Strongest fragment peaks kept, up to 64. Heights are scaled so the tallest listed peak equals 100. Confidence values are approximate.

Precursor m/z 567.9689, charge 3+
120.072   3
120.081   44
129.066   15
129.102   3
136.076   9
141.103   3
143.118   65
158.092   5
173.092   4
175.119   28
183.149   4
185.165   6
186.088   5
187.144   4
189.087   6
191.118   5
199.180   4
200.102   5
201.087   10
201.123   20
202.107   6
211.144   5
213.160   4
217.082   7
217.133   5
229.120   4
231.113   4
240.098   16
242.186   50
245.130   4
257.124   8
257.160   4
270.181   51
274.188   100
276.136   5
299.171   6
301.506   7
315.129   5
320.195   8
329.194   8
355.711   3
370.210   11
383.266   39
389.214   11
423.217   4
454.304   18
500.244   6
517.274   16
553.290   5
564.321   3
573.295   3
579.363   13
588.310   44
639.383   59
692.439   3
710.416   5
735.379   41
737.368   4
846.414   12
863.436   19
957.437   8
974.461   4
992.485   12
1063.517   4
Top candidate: (cam)-IVLANAAEQFAQDVR
Assignment confidence: more likely than not
Fragment assignments:
274.188: y2
143.118: a1
639.383: b6
270.181: b2
242.186: a2
588.310: y5
120.081: immonium F
735.379: y6
383.266: b3
175.119: y1
863.436: y7
454.304: b4
517.274: y4
992.485: y8
846.414: y7-NH3
370.210: int LANA
389.214: y3
201.087: int AE
257.124: int ANA
185.165: int VL-CO
500.244: y4-NH3
299.171: int LAN
158.092: y1-NH3
186.088: int AN
200.102: int AQ
276.136: int QF
710.416: b7
315.129: int AQD
423.217: y7-H2O^2+
173.092: int AE-CO
257.160: y2-NH3
1063.517: y9
213.160: int VL
974.461: y8-H2O

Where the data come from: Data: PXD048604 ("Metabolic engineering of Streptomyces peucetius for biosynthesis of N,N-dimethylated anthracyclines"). Sample from Streptomyces peucetius subsp. caesius. The digest was prepared with trypsin. The measurements used Q Exactive HF as the mass spectrometer and HCD for fragmentation.